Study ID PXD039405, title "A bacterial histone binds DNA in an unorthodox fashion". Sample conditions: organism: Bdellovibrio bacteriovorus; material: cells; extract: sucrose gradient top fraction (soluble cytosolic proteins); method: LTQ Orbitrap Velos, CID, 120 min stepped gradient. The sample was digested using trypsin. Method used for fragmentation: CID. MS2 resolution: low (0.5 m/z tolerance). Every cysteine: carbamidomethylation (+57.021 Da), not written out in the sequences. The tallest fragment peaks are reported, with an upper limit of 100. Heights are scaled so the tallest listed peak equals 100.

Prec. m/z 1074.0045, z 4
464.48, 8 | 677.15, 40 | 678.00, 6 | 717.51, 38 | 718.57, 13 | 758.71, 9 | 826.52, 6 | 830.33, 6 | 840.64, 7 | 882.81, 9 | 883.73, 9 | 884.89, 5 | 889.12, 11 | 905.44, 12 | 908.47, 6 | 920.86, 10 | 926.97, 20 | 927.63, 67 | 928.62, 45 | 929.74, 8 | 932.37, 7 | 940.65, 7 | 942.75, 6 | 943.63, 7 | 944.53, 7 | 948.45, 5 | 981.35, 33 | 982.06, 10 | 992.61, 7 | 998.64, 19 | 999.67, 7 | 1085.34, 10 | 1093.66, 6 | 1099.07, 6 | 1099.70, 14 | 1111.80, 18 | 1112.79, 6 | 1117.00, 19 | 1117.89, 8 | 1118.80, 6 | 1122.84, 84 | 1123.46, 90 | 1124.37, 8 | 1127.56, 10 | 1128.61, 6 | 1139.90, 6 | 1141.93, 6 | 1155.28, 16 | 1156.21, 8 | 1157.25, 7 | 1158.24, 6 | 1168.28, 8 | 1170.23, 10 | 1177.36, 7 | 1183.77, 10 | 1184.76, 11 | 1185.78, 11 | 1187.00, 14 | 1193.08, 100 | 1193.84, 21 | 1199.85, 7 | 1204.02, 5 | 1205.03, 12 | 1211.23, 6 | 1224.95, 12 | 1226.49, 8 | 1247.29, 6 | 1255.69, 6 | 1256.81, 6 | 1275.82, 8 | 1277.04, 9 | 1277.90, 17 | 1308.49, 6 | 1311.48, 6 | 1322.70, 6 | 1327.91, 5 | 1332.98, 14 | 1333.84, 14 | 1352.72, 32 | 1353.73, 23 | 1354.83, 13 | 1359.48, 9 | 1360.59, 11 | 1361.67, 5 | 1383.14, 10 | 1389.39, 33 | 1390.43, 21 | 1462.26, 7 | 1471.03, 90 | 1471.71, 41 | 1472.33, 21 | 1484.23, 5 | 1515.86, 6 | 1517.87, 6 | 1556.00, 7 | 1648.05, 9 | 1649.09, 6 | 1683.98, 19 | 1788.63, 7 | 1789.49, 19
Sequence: TQ[+0.9840]HCWHDFTTAFM[+15.9949]EADQVLLTDIYPAGEAPIPGVTSEK
Assignment confidence: tentative
Other possibilities: TQHCWHDFTTAFM[+15.9949]EADQ[+0.9840]VLLTDIYPAGEAPIPGVTSEK [speculative]
Localization is not certain.
Measured neutral mass: 4291.989 Da
Peak assignments for the first candidate: y14^2 677.15; y7 717.51; y7+i 718.57; b14^2 905.44; b23^3 926.97; y9 927.63; y9+i 928.62; b7-H2O 948.45; b24^3 981.35; y10 998.64; y10+i 999.67; y11 1127.56; y11+i 1128.61; b30^3 1155.28; y12 1184.76; b31^3 1193.08; b20^2 1224.95; y13 1255.69; b21^2 1275.82; b22^2 1332.98; y14 1352.72; y14+i 1353.73; b37^3 1383.14; b23^2 1389.39; b24^2 1471.03; y15 1515.86; b29^2 1683.98